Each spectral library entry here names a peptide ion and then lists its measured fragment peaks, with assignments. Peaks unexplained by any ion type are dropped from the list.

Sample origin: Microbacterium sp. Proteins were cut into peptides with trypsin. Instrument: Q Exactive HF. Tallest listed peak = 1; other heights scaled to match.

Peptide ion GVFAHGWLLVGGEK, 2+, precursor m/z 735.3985
110.071/0.70 immonium H
120.081/1.00 immonium F
129.102/0.75 a2
130.086/0.26 y1-NH3
147.113/0.26 y1
157.097/0.08 b2
185.165/0.61 internal LV-CO
195.088/0.08 internal HG
209.103/0.09 internal AH
213.160/0.23 internal LV
304.165/0.33 b3
333.180/0.08 y3
390.196/0.42 y4
489.266/0.26 y5
602.348/0.08 y6
715.438/0.09 y7
958.527/0.11 y9
Assignment confidence: 99%

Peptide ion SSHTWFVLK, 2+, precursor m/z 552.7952
84.081/0.39 immonium K-NH3
86.097/1.00 immonium L/I
110.072/0.73 immonium H
120.081/0.16 immonium F
129.103/0.35 y1-H2O
130.086/0.39 y1-NH3
147.113/0.58 y1
185.165/0.27 internal VL-CO
213.160/0.16 internal VL
239.114/0.10 internal HT
242.187/0.07 y2-H2O
260.197/0.30 y2
312.132/0.06 b3
359.265/0.06 y3
413.178/0.07 b4
435.201/0.07 internal TWF
746.327/0.10 b6
845.395/0.08 b7
Assignment confidence: 99%